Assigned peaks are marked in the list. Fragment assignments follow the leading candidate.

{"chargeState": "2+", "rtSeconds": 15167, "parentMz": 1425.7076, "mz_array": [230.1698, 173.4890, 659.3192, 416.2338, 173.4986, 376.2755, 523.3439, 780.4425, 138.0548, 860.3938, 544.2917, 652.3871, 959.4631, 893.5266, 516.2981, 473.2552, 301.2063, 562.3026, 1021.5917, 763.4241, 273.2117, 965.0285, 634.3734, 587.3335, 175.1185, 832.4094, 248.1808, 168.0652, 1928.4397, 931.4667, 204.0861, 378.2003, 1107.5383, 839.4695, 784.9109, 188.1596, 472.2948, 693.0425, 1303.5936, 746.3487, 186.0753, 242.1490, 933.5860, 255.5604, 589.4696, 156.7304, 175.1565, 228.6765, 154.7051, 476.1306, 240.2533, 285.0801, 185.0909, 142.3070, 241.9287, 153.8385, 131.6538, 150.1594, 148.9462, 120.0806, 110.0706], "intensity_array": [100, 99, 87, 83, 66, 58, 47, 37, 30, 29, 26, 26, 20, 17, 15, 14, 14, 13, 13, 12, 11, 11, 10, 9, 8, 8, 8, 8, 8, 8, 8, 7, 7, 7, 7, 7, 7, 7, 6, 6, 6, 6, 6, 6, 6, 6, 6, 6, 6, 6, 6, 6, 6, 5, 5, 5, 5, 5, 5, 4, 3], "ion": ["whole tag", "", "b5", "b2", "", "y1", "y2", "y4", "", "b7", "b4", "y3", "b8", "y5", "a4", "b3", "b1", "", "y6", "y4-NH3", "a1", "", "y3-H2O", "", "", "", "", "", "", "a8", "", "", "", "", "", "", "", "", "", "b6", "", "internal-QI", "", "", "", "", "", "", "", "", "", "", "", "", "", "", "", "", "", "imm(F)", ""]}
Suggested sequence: (tmt)-ADGAN(deam)SNVFSMFEQTQIQEFK(tmt) (0.99)
Modified residues: a TMT 6/10/11-plex tag on the N-terminus, deamidation on N5 and a TMT 6/10/11-plex tag on K21
Chemical formula: C120[13C]8H194N28[15N]2O41S
Calculated mass: 2849.3948 Da
Mass error: +2.1 ppm
Share of listed intensity explained: 60%
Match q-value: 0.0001
Neutral mass: 2849.401 Da

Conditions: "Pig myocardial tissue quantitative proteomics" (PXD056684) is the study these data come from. Sample: Sus scrofa domesticus. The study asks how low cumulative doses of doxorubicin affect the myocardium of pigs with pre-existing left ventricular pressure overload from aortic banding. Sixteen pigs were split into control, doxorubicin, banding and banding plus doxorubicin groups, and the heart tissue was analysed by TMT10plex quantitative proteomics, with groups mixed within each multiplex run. Experimental condition: strain: Large White; material: myocardial tissue. The peptides result from digestion with trypsin. Measured on Orbitrap Fusion (HCD).